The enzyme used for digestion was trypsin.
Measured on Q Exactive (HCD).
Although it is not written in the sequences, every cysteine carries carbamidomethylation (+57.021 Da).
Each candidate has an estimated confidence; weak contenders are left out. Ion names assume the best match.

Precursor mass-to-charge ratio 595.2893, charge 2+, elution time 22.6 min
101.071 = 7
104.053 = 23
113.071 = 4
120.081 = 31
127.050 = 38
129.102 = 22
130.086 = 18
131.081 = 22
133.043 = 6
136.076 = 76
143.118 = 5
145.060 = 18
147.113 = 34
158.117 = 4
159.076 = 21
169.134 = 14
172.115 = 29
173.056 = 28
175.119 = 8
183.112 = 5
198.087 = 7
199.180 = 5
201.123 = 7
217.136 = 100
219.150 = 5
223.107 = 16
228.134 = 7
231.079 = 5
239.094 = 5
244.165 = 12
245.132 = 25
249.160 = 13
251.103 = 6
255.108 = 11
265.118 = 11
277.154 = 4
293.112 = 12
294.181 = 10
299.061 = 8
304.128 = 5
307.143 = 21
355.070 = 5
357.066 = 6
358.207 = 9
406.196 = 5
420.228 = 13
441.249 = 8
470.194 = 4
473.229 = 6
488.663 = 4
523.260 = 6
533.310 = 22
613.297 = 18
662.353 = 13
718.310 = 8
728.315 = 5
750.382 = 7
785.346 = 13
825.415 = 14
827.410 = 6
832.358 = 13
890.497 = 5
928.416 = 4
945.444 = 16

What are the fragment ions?
mz,ion
147.113,y1
244.165,y2
358.207,y3
473.229,y4
718.310,y6
945.444,y8
245.132,b2
832.358,b7
129.102,y1-H2O
130.086,y1-NH3
217.136,a2
104.053,imm M

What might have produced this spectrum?
1) MILNNMDNPK	99%